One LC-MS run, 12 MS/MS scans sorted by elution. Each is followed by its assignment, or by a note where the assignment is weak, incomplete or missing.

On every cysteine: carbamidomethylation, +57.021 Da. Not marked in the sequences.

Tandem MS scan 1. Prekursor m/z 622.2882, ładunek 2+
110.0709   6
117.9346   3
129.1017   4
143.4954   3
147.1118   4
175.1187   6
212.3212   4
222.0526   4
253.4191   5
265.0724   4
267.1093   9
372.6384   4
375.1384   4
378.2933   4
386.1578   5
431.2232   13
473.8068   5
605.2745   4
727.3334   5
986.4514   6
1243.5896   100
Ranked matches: no peptide assigned

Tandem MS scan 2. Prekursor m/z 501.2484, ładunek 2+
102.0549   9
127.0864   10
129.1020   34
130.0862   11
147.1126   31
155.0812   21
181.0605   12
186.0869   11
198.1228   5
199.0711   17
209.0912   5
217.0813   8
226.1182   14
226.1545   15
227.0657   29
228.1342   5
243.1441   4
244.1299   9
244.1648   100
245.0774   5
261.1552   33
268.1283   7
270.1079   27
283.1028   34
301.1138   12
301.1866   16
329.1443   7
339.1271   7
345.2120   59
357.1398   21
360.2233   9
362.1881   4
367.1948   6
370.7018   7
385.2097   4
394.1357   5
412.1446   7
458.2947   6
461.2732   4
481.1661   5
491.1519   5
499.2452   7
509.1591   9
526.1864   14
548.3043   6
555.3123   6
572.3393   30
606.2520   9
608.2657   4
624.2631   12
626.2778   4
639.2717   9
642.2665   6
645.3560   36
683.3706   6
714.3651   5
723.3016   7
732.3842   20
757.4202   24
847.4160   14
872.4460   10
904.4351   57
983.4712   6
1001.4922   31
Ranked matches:
  EDGQNITPK | confident
Calculated monoisotopic mass: 1000.4825 Da | Cleavages seen: 7 of 8 | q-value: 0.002
Fragment matches: a(1) = 102.0549; y(1)-H2O = 129.1020; y(1)-NH3 = 130.0862; y(1) = 147.1126; a(2) = 217.0813; y(2)-H2O = 226.1545; b(2)-H2O = 227.0657; y(2) = 244.1648; b(2) = 245.0774; internal DGQ = 301.1138; y(3) = 345.2120; y(7)-NH3^2+ = 370.7018; b(4)-H2O = 412.1446; y(4) = 458.2947; b(5)-H2O = 526.1864; y(5)-NH3 = 555.3123; y(5) = 572.3393; b(6)-H2O = 639.2717; y(6)-NH3 = 683.3706; y(7) = 757.4202; y(8) = 872.4460; prec = 1001.4922

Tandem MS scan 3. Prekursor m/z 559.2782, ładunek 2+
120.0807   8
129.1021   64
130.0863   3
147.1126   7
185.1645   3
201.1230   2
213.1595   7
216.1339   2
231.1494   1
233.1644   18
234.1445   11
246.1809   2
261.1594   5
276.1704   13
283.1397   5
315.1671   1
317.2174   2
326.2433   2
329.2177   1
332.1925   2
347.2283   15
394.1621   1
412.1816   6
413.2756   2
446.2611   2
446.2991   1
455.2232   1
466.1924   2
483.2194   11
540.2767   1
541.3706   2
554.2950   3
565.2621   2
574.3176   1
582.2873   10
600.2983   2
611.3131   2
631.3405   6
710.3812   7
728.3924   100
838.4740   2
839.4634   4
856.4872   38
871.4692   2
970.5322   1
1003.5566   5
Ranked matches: not identified

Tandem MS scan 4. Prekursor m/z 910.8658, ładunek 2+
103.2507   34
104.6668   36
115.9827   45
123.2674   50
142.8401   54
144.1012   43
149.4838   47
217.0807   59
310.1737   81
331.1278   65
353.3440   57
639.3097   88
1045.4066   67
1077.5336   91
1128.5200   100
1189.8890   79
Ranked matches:
  TDNCSDSDSSLNQSYK | probable
Calculated monoisotopic mass: 1819.7167 Da | Cleavages seen: 5 of 15 | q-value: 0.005
Fragment matches: b(2) = 217.0807; y(2) = 310.1737; b(3) = 331.1278; y(5) = 639.3097; y(10) = 1128.5200

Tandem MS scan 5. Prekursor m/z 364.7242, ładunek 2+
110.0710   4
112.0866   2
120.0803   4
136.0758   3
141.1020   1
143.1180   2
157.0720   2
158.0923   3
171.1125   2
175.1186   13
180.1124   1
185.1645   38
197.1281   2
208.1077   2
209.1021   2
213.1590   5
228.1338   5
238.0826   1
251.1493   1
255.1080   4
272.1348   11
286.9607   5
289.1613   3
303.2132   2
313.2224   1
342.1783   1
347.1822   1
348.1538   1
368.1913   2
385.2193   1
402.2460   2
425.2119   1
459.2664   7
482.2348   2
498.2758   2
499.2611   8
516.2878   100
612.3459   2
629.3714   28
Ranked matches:
  VLGGINR | confident
Calculated monoisotopic mass: 727.4341 Da | Cleavages seen: 6 of 6 | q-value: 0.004
Fragment matches: imm(R-NH3) = 112.0866; internal LG-CO = 143.1180; y(1)-NH3 = 158.0923; internal LG = 171.1125; y(1) = 175.1186; a(2) = 185.1645; b(2) = 213.1590; internal IN = 228.1338; y(2)-NH3 = 272.1348; y(2) = 289.1613; internal GGIN = 342.1783; y(3)-NH3 = 385.2193; y(3) = 402.2460; y(4) = 459.2664; y(5)-NH3 = 499.2611; y(5) = 516.2878; y(6)-NH3 = 612.3459; y(6) = 629.3714

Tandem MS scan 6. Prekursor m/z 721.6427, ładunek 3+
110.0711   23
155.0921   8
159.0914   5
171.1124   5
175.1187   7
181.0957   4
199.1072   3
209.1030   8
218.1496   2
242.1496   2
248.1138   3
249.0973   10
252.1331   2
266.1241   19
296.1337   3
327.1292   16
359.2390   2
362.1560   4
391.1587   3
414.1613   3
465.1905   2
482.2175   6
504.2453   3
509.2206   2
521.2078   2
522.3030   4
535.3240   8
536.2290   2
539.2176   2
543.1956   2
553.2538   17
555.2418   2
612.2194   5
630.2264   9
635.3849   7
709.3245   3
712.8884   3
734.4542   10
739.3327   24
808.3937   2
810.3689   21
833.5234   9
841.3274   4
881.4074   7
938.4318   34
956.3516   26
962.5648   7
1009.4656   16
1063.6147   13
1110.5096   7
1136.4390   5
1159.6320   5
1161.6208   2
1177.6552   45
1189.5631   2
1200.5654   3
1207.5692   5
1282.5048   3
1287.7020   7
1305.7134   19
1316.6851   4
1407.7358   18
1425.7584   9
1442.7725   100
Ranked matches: no confident match

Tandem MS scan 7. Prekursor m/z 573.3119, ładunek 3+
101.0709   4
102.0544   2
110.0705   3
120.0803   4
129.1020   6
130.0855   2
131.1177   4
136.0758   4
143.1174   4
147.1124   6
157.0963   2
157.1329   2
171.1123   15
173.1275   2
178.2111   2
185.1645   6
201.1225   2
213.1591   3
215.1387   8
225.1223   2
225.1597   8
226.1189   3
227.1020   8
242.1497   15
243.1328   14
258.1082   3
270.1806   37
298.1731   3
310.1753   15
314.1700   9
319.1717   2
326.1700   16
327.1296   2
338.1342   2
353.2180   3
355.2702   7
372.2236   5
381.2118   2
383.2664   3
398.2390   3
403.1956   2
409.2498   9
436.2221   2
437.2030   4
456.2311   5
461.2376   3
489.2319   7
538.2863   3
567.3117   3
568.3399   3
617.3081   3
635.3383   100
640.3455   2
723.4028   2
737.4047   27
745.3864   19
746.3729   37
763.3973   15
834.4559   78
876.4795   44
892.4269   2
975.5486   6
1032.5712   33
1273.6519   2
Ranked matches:
  LEALQESLPPALHGSR | probable
Calculated monoisotopic mass: 1716.9159 Da | Cleavages seen: 7 of 15 | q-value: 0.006
Fragment matches: imm(Q) = 101.0709; imm(E) = 102.0544; imm(H) = 110.0705; a(2) = 215.1387; b(2)-H2O = 225.1223; b(2) = 243.1328; internal SLP = 298.1731; b(3) = 314.1700; y(3) = 319.1717; y(4) = 456.2311; b(5)-NH3 = 538.2863; prec-H2O^3+ = 567.3117; y(6) = 640.3455; y(7) = 737.4047; b(15)-H2O^2+ = 763.3973; y(8) = 834.4559; y(12)-H2O = 1273.6519
Looks chimeric with: LGVLQPEVYK/2 at m/z 573.33, with y(1) = 147.1124; b(2) = 171.1123; b(3) = 270.1806; y(2) = 310.1753; b(4) = 383.2664; y(5) = 635.3383; y(7) = 876.4795; y(8) = 975.5486; y(9) = 1032.5712

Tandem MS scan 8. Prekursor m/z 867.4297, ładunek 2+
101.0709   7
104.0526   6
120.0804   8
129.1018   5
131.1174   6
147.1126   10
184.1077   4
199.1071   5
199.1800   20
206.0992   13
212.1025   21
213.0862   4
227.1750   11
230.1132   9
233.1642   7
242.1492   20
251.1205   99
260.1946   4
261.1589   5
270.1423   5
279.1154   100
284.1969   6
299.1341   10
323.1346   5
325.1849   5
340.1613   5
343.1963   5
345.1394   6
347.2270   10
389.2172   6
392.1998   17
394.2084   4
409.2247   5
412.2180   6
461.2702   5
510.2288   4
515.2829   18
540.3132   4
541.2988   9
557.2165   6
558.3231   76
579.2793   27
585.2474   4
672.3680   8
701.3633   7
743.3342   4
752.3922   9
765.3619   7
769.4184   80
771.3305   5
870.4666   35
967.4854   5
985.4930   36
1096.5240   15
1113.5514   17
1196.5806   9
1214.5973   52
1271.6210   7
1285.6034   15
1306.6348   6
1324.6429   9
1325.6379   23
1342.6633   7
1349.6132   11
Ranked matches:
  LLGTPTEEQWPSM(+15.99)TK | possible
Fragment matches: imm(Q) = 101.0709; imm(M) = 104.0526; y(1)-H2O = 129.1018; y(1) = 147.1126; a(2) = 199.1800; b(2) = 227.1750; b(3) = 284.1969; y(5)-CH4SO = 515.2829; y(5) = 579.2793; y(6)-CH4SO = 701.3633; y(6) = 765.3619; y(11)-CH4SO = 1285.6034; y(11) = 1349.6132

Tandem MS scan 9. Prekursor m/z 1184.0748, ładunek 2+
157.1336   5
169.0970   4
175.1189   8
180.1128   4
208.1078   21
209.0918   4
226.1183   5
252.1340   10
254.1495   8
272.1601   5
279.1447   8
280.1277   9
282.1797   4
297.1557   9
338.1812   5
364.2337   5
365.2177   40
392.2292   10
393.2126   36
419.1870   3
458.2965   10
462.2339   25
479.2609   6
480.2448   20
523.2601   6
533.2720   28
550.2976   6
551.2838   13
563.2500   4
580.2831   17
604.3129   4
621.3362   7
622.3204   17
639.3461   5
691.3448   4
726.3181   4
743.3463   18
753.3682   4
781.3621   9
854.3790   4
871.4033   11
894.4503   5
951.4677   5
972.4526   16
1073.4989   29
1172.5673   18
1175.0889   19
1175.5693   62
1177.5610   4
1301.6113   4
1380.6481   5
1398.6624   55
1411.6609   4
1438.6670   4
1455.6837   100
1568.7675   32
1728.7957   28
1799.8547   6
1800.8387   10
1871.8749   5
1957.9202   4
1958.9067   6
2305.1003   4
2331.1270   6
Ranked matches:
  QPALSAACLGPEVTTQYGGQYR | confident
Calculated monoisotopic mass: 2366.1325 Da | Cleavages seen: 17 of 21 | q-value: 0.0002
Fragment matches: internal PA = 169.0970; y(1) = 175.1189; b(2)-H2O = 208.1078; b(2)-NH3 = 209.0918; b(2) = 226.1183; internal ALS-H2O = 254.1495; internal ALS = 272.1601; b(3)-H2O = 279.1447; b(3)-NH3 = 280.1277; internal PAL = 282.1797; b(3) = 297.1557; y(2) = 338.1812; b(4)-H2O = 392.2292; b(4)-NH3 = 393.2126; b(5)-H2O = 479.2609; b(5)-NH3 = 480.2448; y(4) = 523.2601; b(6)-H2O = 550.2976; b(6)-NH3 = 551.2838; y(5) = 580.2831; b(7)-H2O = 621.3362; b(7)-NH3 = 622.3204; b(7) = 639.3461; y(6)-NH3 = 726.3181; y(6) = 743.3463; b(8)-H2O = 781.3621; y(7)-NH3 = 854.3790; y(7) = 871.4033; b(9)-H2O = 894.4503; b(10)-H2O = 951.4677; y(8) = 972.4526; y(9) = 1073.4989; y(10) = 1172.5673; prec-NH3^2+ = 1175.5693; b(12)-H2O = 1177.5610; y(11) = 1301.6113; y(12)-H2O = 1380.6481; y(12) = 1398.6624; y(13)-NH3 = 1438.6670; y(13) = 1455.6837; y(14) = 1568.7675; y(15) = 1728.7957; y(18) = 1957.9202

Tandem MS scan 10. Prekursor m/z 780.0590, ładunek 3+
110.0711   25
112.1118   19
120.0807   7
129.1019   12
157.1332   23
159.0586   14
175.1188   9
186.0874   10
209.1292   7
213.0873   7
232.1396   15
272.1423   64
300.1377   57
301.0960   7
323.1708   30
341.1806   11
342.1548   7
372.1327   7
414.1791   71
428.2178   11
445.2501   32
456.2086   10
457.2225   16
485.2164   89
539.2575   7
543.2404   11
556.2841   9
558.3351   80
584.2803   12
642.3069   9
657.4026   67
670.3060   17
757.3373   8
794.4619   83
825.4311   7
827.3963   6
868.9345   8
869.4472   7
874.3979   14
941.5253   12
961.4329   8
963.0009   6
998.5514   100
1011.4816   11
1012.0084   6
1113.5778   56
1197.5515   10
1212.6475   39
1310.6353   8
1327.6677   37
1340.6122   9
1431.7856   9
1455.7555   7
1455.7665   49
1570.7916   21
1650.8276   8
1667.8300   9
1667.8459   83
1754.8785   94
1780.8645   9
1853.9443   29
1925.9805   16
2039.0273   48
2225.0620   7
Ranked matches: no peptide assigned

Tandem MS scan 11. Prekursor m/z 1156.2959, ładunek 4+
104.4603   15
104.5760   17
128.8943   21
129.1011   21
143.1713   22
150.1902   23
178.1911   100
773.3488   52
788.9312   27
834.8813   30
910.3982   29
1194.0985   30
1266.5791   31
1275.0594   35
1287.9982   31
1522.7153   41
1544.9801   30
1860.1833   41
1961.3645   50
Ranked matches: no confident match

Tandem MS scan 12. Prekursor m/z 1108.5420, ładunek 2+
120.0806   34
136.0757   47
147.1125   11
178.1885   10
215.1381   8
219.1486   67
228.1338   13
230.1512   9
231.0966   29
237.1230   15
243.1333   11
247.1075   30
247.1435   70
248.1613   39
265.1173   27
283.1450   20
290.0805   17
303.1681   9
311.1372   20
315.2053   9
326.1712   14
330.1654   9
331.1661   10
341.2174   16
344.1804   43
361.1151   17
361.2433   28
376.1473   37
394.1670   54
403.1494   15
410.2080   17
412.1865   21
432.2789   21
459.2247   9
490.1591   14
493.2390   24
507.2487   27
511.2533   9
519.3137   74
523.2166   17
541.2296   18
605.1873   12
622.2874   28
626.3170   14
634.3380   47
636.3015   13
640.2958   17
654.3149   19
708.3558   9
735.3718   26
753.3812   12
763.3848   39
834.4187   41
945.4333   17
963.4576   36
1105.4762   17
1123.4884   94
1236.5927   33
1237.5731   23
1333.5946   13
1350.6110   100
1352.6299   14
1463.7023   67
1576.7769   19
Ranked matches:
  VFYTELLNLCEAEDSALTK | confident
Calculated monoisotopic mass: 2215.0719 Da | Cleavages seen: 16 of 18 | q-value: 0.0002
Fragment matches: imm(F) = 120.0806; imm(Y) = 136.0757; y(1) = 147.1125; internal LT = 215.1381; a(2) = 219.1486; internal LN = 228.1338; y(2)-H2O = 230.1512; internal TE = 231.0966; internal YT-CO = 237.1230; internal EL = 243.1333; internal YT-H2O = 247.1075; b(2) = 247.1435; y(2) = 248.1613; internal YT = 265.1173; internal FY-CO = 283.1450; internal CE = 290.0805; internal FY = 311.1372; internal TEL-H2O = 326.1712; internal LLN = 341.2174; internal TEL = 344.1804; internal CEA = 361.1151; y(3) = 361.2433; b(3) = 410.2080; internal FYT = 412.1865; y(4) = 432.2789; internal CEAE = 490.1591; b(4)-H2O = 493.2390; b(4) = 511.2533; y(5) = 519.3137; internal FYTE = 541.2296; b(5)-H2O = 622.2874; y(6) = 634.3380; b(5) = 640.2958; b(6)-H2O = 735.3718; b(6) = 753.3812; y(7) = 763.3848; y(8) = 834.4187; y(9) = 963.4576; y(10)-H2O = 1105.4762; y(10) = 1123.4884; y(12)-NH3 = 1333.5946; y(12) = 1350.6110; y(13) = 1463.7023; y(14) = 1576.7769

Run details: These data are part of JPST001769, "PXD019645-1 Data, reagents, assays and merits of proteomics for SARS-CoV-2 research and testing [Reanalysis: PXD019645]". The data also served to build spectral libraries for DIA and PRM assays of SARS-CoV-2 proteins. Digest: trypsin. MS instrument: Orbitrap Fusion Lumos.